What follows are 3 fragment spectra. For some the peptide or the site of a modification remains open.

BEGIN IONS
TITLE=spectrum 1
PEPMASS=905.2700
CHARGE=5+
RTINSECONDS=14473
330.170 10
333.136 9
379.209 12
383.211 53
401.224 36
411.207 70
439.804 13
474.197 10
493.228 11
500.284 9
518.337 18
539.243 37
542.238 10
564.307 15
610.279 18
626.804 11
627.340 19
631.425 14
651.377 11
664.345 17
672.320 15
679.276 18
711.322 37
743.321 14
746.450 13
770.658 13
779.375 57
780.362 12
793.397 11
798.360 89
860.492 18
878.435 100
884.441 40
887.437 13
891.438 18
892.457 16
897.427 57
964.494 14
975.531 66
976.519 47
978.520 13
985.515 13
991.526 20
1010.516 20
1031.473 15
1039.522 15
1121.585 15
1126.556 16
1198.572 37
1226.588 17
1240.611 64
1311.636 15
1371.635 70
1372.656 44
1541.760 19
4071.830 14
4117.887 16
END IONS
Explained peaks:
| m/z | ion |
|---|---|
| 564.31 | y4 |
| 793.40 | y6 |
| 892.46 | y7 |
| 1039.52 | y8 |
| 1126.56 | y9 |
| 1240.61 | y10 |
| 1371.64 | y11 |
| 1541.76 | y13 |
Leading candidate: [+42.0106]-KESYSVYVYKVLKQVHPDTGISSKAMGIMNSFVNDIFER, probability 60%

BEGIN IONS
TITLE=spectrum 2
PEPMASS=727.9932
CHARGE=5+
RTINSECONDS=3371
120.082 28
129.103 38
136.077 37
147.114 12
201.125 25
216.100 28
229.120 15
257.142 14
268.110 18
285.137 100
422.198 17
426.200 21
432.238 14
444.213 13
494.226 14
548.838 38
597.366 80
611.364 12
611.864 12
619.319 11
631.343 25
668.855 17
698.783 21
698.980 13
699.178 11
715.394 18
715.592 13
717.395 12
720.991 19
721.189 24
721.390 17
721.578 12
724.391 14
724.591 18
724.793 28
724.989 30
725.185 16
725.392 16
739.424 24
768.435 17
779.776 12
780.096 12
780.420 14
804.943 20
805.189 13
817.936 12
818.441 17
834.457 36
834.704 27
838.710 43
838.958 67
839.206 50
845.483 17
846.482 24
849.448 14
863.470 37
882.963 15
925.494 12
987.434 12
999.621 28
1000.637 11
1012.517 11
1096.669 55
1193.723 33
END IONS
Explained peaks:
| m/z | ion |
|---|---|
| 147.11 | y1 |
| 863.47 | y7 |
| 432.24 | y7²⁺ |
| 619.32 | y10²⁺ |
| 668.86 | y11²⁺ |
| 725.39 | y12²⁺ |
| 817.94 | y14²⁺ |
| 925.49 | y16²⁺ |
| 779.78 | y20³⁺ |
| 285.14 | b2 |
| 422.20 | b3 |
| 987.43 | b8 |
| 494.23 | b8²⁺ |
| 129.10 | y1-H2O |
| 780.42 | y13-H2O²⁺ |
| 257.14 | a2 |
| 724.39 | parent-H2O⁵⁺ |
| 724.59 | parent-NH3⁵⁺ |
| 120.08 | immonium F |
| 724.79 | parent-NH3⁵⁺ M+1 |
| 724.99 | parent-NH3⁵⁺ M+2 |
| 725.19 | parent-NH3⁵⁺ M+3 |
| 818.44 | y14²⁺ M+1 |
Leading candidate: FHHTFSTEIAKFLKVSQGQLVVM[+15.9949]QPEKFQSK, probability 90%

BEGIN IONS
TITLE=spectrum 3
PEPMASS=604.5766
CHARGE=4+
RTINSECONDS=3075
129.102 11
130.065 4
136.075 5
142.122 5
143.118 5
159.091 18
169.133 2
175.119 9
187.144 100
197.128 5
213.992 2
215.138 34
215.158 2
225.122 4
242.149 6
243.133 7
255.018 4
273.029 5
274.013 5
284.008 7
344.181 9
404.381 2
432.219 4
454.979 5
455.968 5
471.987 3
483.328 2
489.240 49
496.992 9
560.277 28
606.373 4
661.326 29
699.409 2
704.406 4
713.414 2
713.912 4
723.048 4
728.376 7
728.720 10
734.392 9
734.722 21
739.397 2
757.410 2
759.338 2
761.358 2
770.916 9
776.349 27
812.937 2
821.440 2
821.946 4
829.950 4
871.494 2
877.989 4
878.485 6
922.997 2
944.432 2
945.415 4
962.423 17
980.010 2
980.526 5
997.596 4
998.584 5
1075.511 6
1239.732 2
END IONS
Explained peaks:
| m/z | ion |
|---|---|
| 175.12 | y1 |
| 432.22 | y3 |
| 489.24 | y4 |
| 560.28 | y5 |
| 661.33 | y6 |
| 776.35 | y7 |
| 962.42 | y8 |
| 1075.51 | y9 |
| 829.95 | y14²⁺ |
| 980.01 | y17²⁺ |
| 734.39 | y19³⁺ |
| 215.14 | b2 |
| 344.18 | b3 |
| 757.41 | b7 |
| 877.99 | b15²⁺ |
| 944.43 | y8-H2O |
| 945.42 | y8-NH3 |
| 770.92 | y13-NH3²⁺ |
| 821.44 | y14-NH3²⁺ |
| 197.13 | b2-H2O |
| 739.40 | b7-H2O |
| 187.14 | a2 |
| 225.12 | internal IE-H2O |
| 242.15 | internal LQ |
| 243.13 | internal IE |
| 483.33 | internal IKLQ |
| 159.09 | immonium W |
| 734.72 | y19³⁺ M+1 |
| 878.49 | b15²⁺ M+1 |
Leading candidate: TIELDGKTIKLQIWDTAGQER, probability 99%

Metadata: Organism: Homo sapiens. The digestion used trypsin. Fragmentation was carried out by HCD.